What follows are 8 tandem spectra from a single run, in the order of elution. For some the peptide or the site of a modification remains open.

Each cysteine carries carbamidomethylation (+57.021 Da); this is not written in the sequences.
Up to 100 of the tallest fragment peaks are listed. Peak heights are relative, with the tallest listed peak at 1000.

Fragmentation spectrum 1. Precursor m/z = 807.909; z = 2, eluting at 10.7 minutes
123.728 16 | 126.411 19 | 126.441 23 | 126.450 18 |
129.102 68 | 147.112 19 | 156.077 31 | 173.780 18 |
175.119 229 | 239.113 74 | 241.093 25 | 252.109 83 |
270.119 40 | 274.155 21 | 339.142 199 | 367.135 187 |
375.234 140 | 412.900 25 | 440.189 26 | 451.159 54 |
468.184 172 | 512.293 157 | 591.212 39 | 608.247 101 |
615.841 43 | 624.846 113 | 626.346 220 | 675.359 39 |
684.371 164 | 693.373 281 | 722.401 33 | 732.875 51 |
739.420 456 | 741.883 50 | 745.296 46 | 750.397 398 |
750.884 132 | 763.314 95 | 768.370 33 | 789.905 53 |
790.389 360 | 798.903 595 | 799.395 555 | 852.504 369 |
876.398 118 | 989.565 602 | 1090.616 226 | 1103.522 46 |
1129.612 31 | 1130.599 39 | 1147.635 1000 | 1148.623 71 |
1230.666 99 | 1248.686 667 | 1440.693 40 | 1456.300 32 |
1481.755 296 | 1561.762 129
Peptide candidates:
1. N[Deamidated]NHTGTHILNHSLR, probability 60%
2. NN[Deamidated]HTGTHILNHSLR, probability 35%
These differ only in where the modification sits.
Observed mass: 1613.803 Da
Marked peaks, taking the likeliest candidate: 175.119 -> y(1), 239.113 -> internal HT, 252.109 -> internal NH, 339.142 -> a(3), 367.135 -> b(3), 375.234 -> y(3), 440.189 -> a(4), 451.159 -> b(4)-NH3, 468.184 -> b(4), 512.293 -> y(4), 608.247 -> b(6)-H2O, 615.841 -> y(11)-H2O++, 624.846 -> y(11)++, 684.371 -> y(12)-H2O++, 693.373 -> y(12)++, 722.401 -> y(6)-NH3, 739.420 -> y(6), 741.883 -> y(13)-NH3++, 745.296 -> b(7)-H2O, 750.397 -> y(13)++, 763.314 -> b(7), 798.903 -> parent-H2O++, 799.395 -> parent-NH3++, 852.504 -> y(7), 876.398 -> b(8), 989.565 -> y(8), 1090.616 -> y(9), 1103.522 -> b(10), 1129.612 -> y(10)-H2O, 1130.599 -> y(10)-NH3, 1147.635 -> y(10), 1230.666 -> y(11)-H2O, 1248.686 -> y(11), 1440.693 -> b(13), 1481.755 -> y(13)-H2O

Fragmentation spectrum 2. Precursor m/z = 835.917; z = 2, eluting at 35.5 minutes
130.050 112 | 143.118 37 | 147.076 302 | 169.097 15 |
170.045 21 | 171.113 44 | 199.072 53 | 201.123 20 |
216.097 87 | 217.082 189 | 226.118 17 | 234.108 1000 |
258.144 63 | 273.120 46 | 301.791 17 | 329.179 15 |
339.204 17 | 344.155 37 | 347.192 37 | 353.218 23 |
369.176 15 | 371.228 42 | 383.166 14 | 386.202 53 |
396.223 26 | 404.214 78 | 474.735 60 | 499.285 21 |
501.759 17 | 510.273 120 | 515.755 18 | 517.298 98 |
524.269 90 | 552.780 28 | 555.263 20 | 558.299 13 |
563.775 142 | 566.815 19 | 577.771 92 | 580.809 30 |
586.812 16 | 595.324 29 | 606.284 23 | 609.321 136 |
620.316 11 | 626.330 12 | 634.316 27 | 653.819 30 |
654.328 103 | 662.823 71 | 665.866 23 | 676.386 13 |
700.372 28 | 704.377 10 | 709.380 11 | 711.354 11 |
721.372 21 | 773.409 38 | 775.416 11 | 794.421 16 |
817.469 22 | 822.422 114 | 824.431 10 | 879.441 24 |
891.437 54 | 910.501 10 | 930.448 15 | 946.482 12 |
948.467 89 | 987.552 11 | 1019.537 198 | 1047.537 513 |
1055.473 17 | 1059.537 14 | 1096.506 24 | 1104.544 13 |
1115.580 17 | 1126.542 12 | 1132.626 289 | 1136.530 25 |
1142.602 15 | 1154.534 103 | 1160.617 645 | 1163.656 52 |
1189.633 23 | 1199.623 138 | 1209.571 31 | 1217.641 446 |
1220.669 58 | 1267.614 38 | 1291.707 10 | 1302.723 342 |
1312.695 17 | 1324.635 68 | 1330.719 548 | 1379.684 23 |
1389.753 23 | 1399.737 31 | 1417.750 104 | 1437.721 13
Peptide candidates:
1. TGNAGPRP[Oxidation]ACGVIGISQ, probability 40%
Observed mass: 1669.819 Da
Marked peaks: 130.050 -> y(1)-NH3, 147.076 -> y(1), 216.097 -> y(2)-H2O, 217.082 -> y(2)-NH3, 226.118 -> internal AGP, 234.108 -> y(2), 258.144 -> internal GIS, 273.120 -> b(3), 329.179 -> y(3)-H2O, 344.155 -> b(4), 347.192 -> y(3), 371.228 -> internal IGIS, 383.166 -> b(5)-H2O, 386.202 -> y(4)-H2O, 404.214 -> y(4), 499.285 -> y(5)-H2O, 517.298 -> y(5), 577.771 -> b(12)++, 634.316 -> b(13)++, 653.819 -> b(14)-H2O++, 654.328 -> b(7), 662.823 -> b(14)++, 1055.473 -> b(11), 1126.542 -> a(12), 1136.530 -> b(12)-H2O, 1154.534 -> b(12), 1267.614 -> b(13), 1324.635 -> b(14), 1437.721 -> b(15)

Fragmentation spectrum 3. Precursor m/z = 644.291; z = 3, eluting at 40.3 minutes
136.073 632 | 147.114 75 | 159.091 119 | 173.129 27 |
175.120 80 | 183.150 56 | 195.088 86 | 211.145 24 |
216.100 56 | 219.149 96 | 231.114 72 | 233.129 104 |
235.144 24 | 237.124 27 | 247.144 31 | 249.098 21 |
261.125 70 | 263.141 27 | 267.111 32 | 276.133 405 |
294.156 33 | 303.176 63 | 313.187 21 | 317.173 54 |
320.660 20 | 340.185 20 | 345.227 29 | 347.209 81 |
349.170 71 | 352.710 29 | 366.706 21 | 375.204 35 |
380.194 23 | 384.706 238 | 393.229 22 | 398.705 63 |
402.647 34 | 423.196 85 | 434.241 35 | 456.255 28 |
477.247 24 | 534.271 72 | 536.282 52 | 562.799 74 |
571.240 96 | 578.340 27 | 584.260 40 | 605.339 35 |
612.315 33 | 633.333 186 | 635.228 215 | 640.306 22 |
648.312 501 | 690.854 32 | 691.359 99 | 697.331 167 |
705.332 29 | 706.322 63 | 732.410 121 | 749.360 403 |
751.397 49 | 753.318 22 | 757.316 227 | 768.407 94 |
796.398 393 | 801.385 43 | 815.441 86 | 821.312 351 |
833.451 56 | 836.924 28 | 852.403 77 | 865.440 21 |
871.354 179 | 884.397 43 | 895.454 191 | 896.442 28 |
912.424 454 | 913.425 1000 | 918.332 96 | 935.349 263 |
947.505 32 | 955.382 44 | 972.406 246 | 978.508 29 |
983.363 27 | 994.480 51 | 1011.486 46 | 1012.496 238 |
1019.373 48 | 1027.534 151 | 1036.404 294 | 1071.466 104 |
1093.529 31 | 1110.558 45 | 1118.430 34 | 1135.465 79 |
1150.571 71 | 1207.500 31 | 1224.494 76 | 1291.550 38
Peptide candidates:
1. YPIEHGVVTNWD[Dehydrated]DM[Oxidation]EK, probability 45%
2. YPIEHGVVTNWDD[Dehydrated]M[Oxidation]EK, probability 45%
These differ only in where the modification sits.
Observed mass: 1929.851 Da
Marked peaks, taking the likeliest candidate: 136.073 -> imm Y, 147.114 -> y(1), 159.091 -> imm W, 233.129 -> a(2), 261.125 -> b(2), 294.156 -> internal HGV, 320.660 -> b(5)++, 340.185 -> internal PIE, 349.170 -> b(6)++, 380.194 -> internal IEH, 398.705 -> b(7)++, 402.647 -> y(6)-NH3++, 423.196 -> y(3), 477.247 -> internal PIEH, 534.271 -> internal PIEHG, 571.240 -> y(5)-CH4SO, 612.315 -> a(5), 633.333 -> internal PIEHGV, 635.228 -> y(5), 640.306 -> b(5), 697.331 -> b(6), 757.316 -> y(6)-CH4SO, 768.407 -> a(7), 796.398 -> b(7), 821.312 -> y(6), 852.403 -> y(15)-CH4SO++, 871.354 -> y(7)-CH4SO, 884.397 -> y(15)++, 895.454 -> b(8), 918.332 -> y(7)-NH3, 935.349 -> y(7), 972.406 -> y(8)-CH4SO, 978.508 -> b(9)-H2O, 1019.373 -> y(8)-NH3, 1036.404 -> y(8), 1093.529 -> b(10)-NH3, 1110.558 -> b(10), 1118.430 -> y(9)-NH3, 1135.465 -> y(9), 1291.550 -> y(11)

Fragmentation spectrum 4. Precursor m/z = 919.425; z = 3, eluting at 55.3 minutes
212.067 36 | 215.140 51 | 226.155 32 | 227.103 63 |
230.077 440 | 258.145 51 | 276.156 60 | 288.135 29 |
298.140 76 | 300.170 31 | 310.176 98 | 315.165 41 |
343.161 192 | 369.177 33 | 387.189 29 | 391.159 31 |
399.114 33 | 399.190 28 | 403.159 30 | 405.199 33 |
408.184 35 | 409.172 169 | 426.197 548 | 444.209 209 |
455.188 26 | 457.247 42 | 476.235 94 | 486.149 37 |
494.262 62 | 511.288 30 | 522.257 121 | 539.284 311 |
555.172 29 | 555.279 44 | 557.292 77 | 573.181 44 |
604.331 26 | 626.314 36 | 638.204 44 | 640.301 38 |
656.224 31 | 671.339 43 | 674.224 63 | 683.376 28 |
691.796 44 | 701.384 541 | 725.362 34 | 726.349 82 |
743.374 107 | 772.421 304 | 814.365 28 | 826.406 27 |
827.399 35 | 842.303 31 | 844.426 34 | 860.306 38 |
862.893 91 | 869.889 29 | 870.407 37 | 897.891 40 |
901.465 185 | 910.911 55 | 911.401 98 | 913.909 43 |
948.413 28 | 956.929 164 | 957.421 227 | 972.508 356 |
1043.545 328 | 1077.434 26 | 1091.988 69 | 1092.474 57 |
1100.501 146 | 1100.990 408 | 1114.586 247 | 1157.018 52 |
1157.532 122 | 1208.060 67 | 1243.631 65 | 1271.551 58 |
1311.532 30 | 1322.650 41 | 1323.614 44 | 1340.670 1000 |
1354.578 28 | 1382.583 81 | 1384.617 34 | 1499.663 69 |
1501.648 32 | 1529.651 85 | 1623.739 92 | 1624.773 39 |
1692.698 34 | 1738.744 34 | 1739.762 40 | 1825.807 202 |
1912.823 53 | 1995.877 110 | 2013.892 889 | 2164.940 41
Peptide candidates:
1. DNLTLWTSSDN[Ammonia-loss]GEPEAAAEAPKAEEK, probability 70%
Observed mass: 2755.253 Da
Marked peaks: 212.067 -> b(2)-H2O, 215.140 -> internal LT, 226.155 -> internal PK, 227.103 -> internal EP, 230.077 -> b(2), 258.145 -> y(2)-H2O, 276.156 -> y(2), 288.135 -> internal WT, 298.140 -> internal PEA, 300.170 -> internal LW, 315.165 -> a(3), 343.161 -> b(3), 369.177 -> internal PEAA, 387.189 -> y(3)-H2O, 399.114 -> internal DN[Ammonia-loss]GE, 405.199 -> y(3), 426.197 -> b(4)-H2O, 444.209 -> b(4), 476.235 -> y(4), 539.284 -> b(5)-H2O, 555.279 -> internal PKAEE, 557.292 -> b(5), 604.331 -> y(5), 683.376 -> y(6)-H2O, 701.384 -> y(6), 725.362 -> b(6)-H2O, 726.349 -> b(6)-NH3, 743.374 -> b(6), 772.421 -> y(7), 826.406 -> b(7)-H2O, 827.399 -> b(7)-NH3, 844.426 -> b(7), 869.889 -> y(17)++, 901.465 -> y(8), 948.413 -> y(19)-NH3++, 956.929 -> y(19)++, 972.508 -> y(9), 1043.545 -> y(10), 1091.988 -> y(21)-NH3++, 1100.501 -> y(21)++, 1114.586 -> y(11), 1157.018 -> y(22)++, 1243.631 -> y(12), 1322.650 -> y(13)-H2O, 1340.670 -> y(13), 1623.739 -> y(16), 1825.807 -> y(18), 1912.823 -> y(19), 1995.877 -> y(20)-H2O, 2013.892 -> y(20)

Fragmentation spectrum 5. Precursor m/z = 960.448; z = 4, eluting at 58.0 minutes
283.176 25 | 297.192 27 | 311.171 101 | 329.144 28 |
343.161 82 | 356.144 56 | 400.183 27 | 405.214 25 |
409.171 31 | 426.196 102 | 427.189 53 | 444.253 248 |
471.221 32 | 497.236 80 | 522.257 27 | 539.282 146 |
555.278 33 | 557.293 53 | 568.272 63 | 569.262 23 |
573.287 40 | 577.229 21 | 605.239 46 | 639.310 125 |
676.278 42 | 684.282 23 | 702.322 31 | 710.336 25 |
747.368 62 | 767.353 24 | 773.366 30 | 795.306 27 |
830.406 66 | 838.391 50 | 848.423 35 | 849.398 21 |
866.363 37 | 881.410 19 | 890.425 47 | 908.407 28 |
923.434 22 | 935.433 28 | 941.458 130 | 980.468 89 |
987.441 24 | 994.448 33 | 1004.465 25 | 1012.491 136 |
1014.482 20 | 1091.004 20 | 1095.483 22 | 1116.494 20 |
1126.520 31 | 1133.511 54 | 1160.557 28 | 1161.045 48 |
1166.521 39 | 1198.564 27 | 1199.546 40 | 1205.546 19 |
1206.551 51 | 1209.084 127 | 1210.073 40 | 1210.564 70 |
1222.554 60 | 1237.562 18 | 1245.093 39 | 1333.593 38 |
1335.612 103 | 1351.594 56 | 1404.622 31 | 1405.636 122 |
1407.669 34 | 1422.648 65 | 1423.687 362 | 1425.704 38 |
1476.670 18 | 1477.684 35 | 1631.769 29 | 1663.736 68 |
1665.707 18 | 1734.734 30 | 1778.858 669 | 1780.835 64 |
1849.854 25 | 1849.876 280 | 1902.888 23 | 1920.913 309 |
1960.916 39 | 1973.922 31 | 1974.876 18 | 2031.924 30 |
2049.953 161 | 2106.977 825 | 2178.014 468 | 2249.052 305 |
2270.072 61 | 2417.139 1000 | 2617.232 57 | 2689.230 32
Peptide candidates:
1. DNLTLW[Trp->Kynurenin]TSSEAEAPAAAGEAAPEEPKADAPAAEEPKAE, probability 90%
PTMs: oxidation to kynurenine on W6 | Chemical formula: C163H252N42O65 | Calculated mass: 3837.7705 Da | Observed mass: 3837.763 Da
Marked peaks: 297.192 -> internal PKA, 311.171 -> internal APAA, 329.144 -> internal AAGE, 343.161 -> b(3), 356.144 -> internal PEE, 405.214 -> internal TLW[Trp->Kynurenin], 426.196 -> b(4)-H2O, 427.189 -> b(4)-NH3, 497.236 -> internal PAAAGE, 539.282 -> b(5)-H2O, 555.278 -> y(5)-H2O, 557.293 -> b(5), 573.287 -> y(5), 702.322 -> y(6), 747.368 -> b(6), 773.366 -> y(7), 830.406 -> b(7)-H2O, 848.423 -> b(7), 881.410 -> y(17)-NH3++, 923.434 -> y(9)-H2O, 935.433 -> b(8), 941.458 -> y(9), 1004.465 -> b(9)-H2O, 1012.491 -> y(10), 1133.511 -> b(10)-H2O, 1160.557 -> y(24)++, 1198.564 -> y(12), 1205.546 -> b(11)-NH3, 1209.084 -> y(25)++, 1222.554 -> b(11), 1333.593 -> b(12)-H2O, 1335.612 -> y(28)-H2O++, 1351.594 -> b(12), 1404.622 -> b(13)-H2O, 1422.648 -> b(13), 1423.687 -> y(14), 1778.858 -> y(17), 1849.876 -> y(18), 1902.888 -> y(19)-H2O, 1920.913 -> y(19), 2031.924 -> y(20)-H2O, 2049.953 -> y(20), 2106.977 -> y(21), 2178.014 -> y(22), 2249.052 -> y(23), 2417.139 -> y(25), 2617.232 -> y(27)

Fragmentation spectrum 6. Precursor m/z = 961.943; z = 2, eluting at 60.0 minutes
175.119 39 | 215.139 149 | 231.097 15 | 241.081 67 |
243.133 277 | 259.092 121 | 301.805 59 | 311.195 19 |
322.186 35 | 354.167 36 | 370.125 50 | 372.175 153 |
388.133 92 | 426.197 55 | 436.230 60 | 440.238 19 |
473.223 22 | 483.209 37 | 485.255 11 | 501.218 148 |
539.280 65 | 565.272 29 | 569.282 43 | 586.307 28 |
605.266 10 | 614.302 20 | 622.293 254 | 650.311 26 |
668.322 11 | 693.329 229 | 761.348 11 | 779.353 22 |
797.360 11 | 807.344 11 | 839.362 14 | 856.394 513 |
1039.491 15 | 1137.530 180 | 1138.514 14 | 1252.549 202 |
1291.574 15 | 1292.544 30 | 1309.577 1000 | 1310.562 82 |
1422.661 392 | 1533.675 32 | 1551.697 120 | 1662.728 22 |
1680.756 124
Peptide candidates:
1. IEEELGDN[Ammonia-loss]AIYAGENFR, probability 70%
Observed mass: 1921.871 Da
Marked peaks: 175.119 -> y(1), 215.139 -> a(2), 231.097 -> internal EE-CO, 241.081 -> internal EE-H2O, 243.133 -> b(2), 259.092 -> internal EE, 322.186 -> y(2), 354.167 -> b(3)-H2O, 370.125 -> internal EEE-H2O, 372.175 -> b(3), 388.133 -> internal EEE, 436.230 -> y(3), 473.223 -> a(4), 483.209 -> b(4)-H2O, 501.218 -> b(4), 565.272 -> y(4), 586.307 -> a(5), 605.266 -> y(5)-NH3, 614.302 -> b(5), 622.293 -> y(5), 693.329 -> y(6), 839.362 -> y(7)-NH3, 856.394 -> y(7), 1137.530 -> y(10), 1252.549 -> y(11), 1291.574 -> y(12)-H2O, 1292.544 -> y(12)-NH3, 1309.577 -> y(12), 1422.661 -> y(13), 1551.697 -> y(14), 1662.728 -> y(15)-H2O, 1680.756 -> y(15)

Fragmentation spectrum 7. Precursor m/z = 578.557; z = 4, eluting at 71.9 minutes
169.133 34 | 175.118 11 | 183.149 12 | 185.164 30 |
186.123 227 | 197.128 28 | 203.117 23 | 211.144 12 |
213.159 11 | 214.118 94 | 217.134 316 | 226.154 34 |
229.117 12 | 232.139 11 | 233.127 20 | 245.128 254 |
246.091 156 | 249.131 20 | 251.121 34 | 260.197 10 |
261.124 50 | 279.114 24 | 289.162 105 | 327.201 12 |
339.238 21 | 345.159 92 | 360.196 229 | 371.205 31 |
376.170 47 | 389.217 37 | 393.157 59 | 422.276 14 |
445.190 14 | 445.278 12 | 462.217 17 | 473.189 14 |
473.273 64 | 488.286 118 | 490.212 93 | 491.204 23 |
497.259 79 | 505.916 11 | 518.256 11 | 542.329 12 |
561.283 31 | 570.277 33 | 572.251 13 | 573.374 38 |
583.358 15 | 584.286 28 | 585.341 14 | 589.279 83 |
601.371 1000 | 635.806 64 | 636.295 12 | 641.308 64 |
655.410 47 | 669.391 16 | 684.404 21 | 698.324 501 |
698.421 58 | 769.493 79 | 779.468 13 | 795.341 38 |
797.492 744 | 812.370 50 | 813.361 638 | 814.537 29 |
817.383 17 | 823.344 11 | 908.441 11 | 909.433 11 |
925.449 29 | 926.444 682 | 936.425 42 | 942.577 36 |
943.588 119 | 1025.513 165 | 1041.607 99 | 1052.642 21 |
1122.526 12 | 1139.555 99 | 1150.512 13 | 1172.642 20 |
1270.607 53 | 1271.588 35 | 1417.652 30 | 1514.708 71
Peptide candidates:
1. KPYVLPVPFMNVLN[Deamidated]GGSHAGGR, probability 99%
PTMs: deamidation on N14 | Chemical formula: C105H163N29O28S | Calculated mass: 2310.1943 Da | Observed mass: 2310.199 Da
Marked peaks: 169.133 -> internal PV-CO, 175.118 -> y(1), 183.149 -> internal LP-CO, 185.164 -> internal VL-CO, 186.123 -> internal NV-CO, 197.128 -> internal PV, 211.144 -> internal LP, 213.159 -> internal VL, 214.118 -> internal NV, 217.134 -> internal PF-CO, 226.154 -> b(2), 229.117 -> internal LN[Deamidated], 232.139 -> y(2), 233.127 -> internal PY-CO, 245.128 -> internal PF, 246.091 -> internal MN, 249.131 -> y(5)++, 251.121 -> internal FM-CO, 261.124 -> internal PY, 279.114 -> internal FM, 289.162 -> y(3), 327.201 -> internal NVL, 345.159 -> internal MNV, 360.196 -> y(4), 371.205 -> b(3)-H2O, 376.170 -> internal PFM, 389.217 -> b(3), 393.157 -> internal FMN, 473.273 -> internal PYVL, 488.286 -> b(4), 490.212 -> internal PFMN, 497.259 -> y(5), 561.283 -> y(12)-H2O++, 570.277 -> y(12)++, 573.374 -> a(5), 583.358 -> b(5)-H2O, 584.286 -> y(6), 589.279 -> internal PFMNV, 601.371 -> b(5), 635.806 -> y(13)++, 641.308 -> y(7), 669.391 -> internal PYVLPV, 698.324 -> y(8), 698.421 -> b(6), 769.493 -> a(7), 779.468 -> b(7)-H2O, 795.341 -> y(9)-H2O, 797.492 -> b(7), 813.361 -> y(9), 908.441 -> y(10)-H2O, 909.433 -> y(10)-NH3, 926.444 -> y(10), 1025.513 -> y(11), 1041.607 -> b(9), 1122.526 -> y(12)-NH3, 1139.555 -> y(12), 1172.642 -> b(10), 1270.607 -> y(13), 1417.652 -> y(14), 1514.708 -> y(15)

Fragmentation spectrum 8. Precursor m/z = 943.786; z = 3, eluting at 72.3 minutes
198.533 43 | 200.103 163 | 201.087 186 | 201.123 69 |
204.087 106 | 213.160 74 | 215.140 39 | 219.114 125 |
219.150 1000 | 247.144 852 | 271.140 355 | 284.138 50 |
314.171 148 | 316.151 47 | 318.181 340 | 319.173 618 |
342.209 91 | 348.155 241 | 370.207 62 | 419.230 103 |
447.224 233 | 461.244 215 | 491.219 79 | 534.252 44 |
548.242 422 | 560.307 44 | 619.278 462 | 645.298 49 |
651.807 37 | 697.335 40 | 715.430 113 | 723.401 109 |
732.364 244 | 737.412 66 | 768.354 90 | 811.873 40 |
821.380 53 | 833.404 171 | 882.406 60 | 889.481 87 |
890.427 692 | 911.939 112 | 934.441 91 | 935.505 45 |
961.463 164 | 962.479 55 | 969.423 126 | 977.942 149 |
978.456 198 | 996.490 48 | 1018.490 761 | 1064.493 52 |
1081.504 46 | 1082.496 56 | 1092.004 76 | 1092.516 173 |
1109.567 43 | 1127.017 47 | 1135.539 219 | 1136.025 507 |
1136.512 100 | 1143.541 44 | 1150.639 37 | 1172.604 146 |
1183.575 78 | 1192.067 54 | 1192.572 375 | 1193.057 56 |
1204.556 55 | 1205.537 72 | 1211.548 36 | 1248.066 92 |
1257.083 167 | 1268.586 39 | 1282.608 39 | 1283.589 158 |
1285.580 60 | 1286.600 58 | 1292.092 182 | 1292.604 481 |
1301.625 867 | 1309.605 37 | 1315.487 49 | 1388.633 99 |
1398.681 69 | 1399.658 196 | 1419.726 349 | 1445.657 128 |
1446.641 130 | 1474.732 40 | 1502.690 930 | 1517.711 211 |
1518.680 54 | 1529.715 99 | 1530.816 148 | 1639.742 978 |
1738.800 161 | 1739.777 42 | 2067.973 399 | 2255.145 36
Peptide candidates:
1. VFAELSDLSQ[Deamidated]VHGGSPWGAGTLAGGDGSR, probability 95%
PTMs: deamidation on Q10 | Chemical formula: C122H185N35O43 | Calculated mass: 2828.3366 Da | Observed mass: 2828.336 Da
Marked peaks: 201.087 -> internal AE, 201.123 -> internal LS, 215.140 -> internal TL, 219.150 -> a(2), 247.144 -> b(2), 284.138 -> internal PW, 314.171 -> internal AEL, 316.151 -> internal LSD, 318.181 -> b(3), 319.173 -> y(3), 348.155 -> internal FAE, 419.230 -> a(4), 447.224 -> b(4), 491.219 -> y(5), 548.242 -> y(6), 560.307 -> b(5), 619.278 -> y(7), 732.364 -> y(8), 811.873 -> y(18)-NH3++, 833.404 -> y(9), 890.427 -> y(10), 934.441 -> y(20)++, 961.463 -> y(11), 962.479 -> b(9), 969.423 -> y(21)-NH3++, 977.942 -> y(21)++, 1018.490 -> y(12), 1092.004 -> y(23)++, 1127.017 -> y(24)-NH3++, 1135.539 -> y(24)++, 1172.604 -> b(11)-H2O, 1183.575 -> y(25)-NH3++, 1192.067 -> y(25)++, 1204.556 -> y(13), 1248.066 -> y(26)-NH3++, 1283.589 -> y(14)-H2O, 1292.092 -> y(27)++, 1292.604 -> y(27)++ M+1, 1301.625 -> y(14), 1388.633 -> y(15), 1445.657 -> y(16), 1502.690 -> y(17), 1639.742 -> y(18), 1738.800 -> y(19), 2067.973 -> y(22)

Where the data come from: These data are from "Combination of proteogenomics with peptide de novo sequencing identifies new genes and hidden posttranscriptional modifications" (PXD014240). Organism(s): Sordaria macrospora. Experimental condition: strain: R19027 (wild type); genotype: wild type; genome: PRJNA391581; material: mycelium; time: 7 days; medium: BMM liquid medium; method: trypsin digestion, pH 8. Digestion: trypsin.